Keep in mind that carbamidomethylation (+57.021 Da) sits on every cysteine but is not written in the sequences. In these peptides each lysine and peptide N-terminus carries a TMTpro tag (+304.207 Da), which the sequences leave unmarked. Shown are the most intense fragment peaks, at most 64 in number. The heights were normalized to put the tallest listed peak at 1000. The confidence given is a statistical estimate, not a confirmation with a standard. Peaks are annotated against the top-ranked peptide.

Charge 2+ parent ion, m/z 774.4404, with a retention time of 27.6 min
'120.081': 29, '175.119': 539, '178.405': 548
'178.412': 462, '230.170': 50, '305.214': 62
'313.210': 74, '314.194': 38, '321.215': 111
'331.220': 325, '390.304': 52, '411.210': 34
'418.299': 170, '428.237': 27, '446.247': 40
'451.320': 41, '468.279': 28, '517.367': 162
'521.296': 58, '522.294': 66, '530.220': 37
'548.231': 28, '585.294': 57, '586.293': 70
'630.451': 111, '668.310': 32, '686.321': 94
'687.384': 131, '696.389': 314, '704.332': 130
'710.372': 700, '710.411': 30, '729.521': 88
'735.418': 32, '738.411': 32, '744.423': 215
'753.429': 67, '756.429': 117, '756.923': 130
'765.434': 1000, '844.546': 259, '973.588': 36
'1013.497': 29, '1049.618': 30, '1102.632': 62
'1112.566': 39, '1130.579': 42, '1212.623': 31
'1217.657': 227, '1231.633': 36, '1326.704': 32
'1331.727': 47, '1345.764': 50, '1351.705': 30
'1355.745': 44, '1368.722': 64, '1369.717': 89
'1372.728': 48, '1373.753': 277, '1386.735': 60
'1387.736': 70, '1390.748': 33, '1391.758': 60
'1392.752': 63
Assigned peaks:
| m/z | ion |
|---|---|
| 175.119 | y1 |
| 331.220 | y2 |
| 446.247 | y3 |
| 704.332 | y5 |
| 1130.579 | y9 |
| 418.299 | b1 |
| 517.367 | b2 |
| 630.451 | b3 |
| 729.521 | b4 |
| 844.546 | b5 |
| 973.588 | b6 |
| 1102.632 | b7 |
| 1217.657 | b8 |
| 1373.753 | b9 |
| 687.384 | b9²⁺ |
| 313.210 | y2-H2O |
| 314.194 | y2-NH3 |
| 428.237 | y3-H2O |
| 686.321 | y5-H2O |
| 1013.497 | y8-H2O |
| 1112.566 | y9-H2O |
| 1355.745 | b9-H2O |
| 390.304 | a1 |
| 1345.764 | a9 |
| 765.434 | p-H2O²⁺ |
| 530.220 | int EEDR |
| 305.214 | cleaved tag |
Candidate: LVLVDEEDRR - near certain
Chemical formula: C60[13C]7H115N17[15N]2O22
Monoisotopic mass: 1546.8640 Da
Precursor mass error: +1.5 ppm
Share of listed intensity explained: 51%
Protein: Vacuolar protein sorting-associated protein 26A (VPS26A, O75436)
Position in protein: 276-285
Species: Homo sapiens
Neutral mass: 1546.866 Da
Peptide ends: one end was not made by the enzyme

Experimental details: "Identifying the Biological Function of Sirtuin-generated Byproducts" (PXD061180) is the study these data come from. Species: Homo sapiens. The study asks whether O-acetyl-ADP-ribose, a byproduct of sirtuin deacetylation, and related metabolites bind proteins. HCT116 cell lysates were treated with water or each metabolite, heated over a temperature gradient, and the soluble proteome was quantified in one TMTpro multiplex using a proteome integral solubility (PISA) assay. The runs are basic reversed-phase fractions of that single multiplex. Sample conditions: strain: HCT116; material: cell lysate; extract: soluble fraction after 48-58 °C heat gradient; multiplexed treatments: water control, O-acetyl-ADP-ribose, ADP-ribose, nicotinamide, NAD, AMP (1 mM each). Proteins were subjected to digestion with trypsin. The mass spectrometer used was Orbitrap Fusion Lumos, with HCD as the fragmentation method.